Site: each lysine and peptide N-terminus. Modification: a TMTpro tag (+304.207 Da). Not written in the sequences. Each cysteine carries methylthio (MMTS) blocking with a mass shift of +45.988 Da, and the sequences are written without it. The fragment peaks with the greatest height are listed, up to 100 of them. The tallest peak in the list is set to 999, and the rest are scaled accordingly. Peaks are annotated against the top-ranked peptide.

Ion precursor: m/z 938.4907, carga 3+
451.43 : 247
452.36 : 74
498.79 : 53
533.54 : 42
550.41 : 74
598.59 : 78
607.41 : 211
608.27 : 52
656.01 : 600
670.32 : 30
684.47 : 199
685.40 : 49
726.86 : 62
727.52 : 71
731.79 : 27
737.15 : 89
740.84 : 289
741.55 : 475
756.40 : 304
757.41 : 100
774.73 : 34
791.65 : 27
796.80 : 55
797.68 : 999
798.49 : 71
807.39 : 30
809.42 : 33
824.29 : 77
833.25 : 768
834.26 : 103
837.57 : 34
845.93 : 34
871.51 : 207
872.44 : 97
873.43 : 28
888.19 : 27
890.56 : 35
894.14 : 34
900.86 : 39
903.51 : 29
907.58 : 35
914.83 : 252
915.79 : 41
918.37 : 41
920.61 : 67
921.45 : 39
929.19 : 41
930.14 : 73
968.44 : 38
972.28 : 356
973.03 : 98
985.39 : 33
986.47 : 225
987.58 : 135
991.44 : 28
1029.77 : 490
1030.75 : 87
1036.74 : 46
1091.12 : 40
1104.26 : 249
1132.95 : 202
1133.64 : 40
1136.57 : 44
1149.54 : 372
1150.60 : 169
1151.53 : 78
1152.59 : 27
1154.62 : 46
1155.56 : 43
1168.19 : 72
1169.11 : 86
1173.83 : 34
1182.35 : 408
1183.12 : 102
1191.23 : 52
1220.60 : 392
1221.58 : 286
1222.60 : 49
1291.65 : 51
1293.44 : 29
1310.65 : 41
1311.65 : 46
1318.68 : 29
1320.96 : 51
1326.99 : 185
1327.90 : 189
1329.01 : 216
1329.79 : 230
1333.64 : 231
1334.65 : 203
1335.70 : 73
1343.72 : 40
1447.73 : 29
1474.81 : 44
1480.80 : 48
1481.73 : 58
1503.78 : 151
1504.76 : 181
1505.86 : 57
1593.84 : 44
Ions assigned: y1 (451.43), y2 (550.41), y3 (607.41), y4 (756.40), y5 (871.51), y6 (986.47), y7 (1149.54), y8 (1220.60), y9 (1333.64), y11 (1503.78), b6 (1310.65), b6²⁺ (656.01), b7²⁺ (684.47), b8 (1480.80), b8²⁺ (740.84), b9 (1593.84), b9²⁺ (797.68), b10²⁺ (833.25), b11²⁺ (914.83), b12²⁺ (972.28), b13²⁺ (1029.77), b14²⁺ (1104.26), b15²⁺ (1132.95), b16²⁺ (1182.35), y6-H2O (968.44), y1 13C (452.36), y3 13C (608.27), y4 13C (757.41), y5 13C (872.44), y6 13C (987.58), y7 13C (1150.60), y8 13C (1221.58), y9 13C (1334.65)
Matches:
1. EKEAEDGIIAYDDCGVK 98%
Modifications: only the fixed ones | Chemical formula: C103[13C]21H200N22[15N]6O40S2 | Theoretical neutral mass: 2812.4445 Da | Mass error: +2.1 ppm | Bonds covered: 11 of 16 | Source protein: Cold shock domain-containing protein E1 (CSDE1, O75534) | Observed mass: 2812.450 Da

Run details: Taxonomy: Homo sapiens. Sample conditions: strain: neuroblastoma cell line expressing inducible ALK-BirA*; material: cells; extract: streptavidin pull-down of biotinylated proteins. The digestion used trypsin. The mass spectrometer used was Orbitrap Fusion Lumos, with CID as the fragmentation method. MS2 resolution: low (0.5 m/z tolerance).